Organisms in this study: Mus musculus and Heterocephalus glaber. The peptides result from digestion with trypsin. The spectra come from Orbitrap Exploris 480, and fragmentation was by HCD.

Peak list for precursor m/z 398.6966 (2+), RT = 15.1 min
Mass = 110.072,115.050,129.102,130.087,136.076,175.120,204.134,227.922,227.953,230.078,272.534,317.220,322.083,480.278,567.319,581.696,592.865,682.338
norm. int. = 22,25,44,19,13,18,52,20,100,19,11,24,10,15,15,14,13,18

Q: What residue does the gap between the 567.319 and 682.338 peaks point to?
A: With a residue mass of 115.027, aspartate (D) matches the gap of 115.019.

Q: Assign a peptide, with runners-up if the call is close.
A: GGDSYIGK (99%)

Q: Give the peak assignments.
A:
204.13 → y2
129.10 → y1-H2O
115.05 → b2
317.22 → y3
130.09 → y1-NH3
230.08 → b3
682.34 → y6
480.28 → y4
567.32 → y5
136.08 → immonium Y

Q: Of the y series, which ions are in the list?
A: y2, y3, y4, y5 and y6.

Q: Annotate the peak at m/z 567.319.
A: The peak at m/z 567.319 is the ion y5, which here means the last 5 residues (SYIGK), charge 1+.

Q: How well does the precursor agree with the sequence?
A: The deviation from the calculated m/z of 398.6954 is +3.0 ppm.

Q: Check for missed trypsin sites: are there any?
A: Zero missed sites.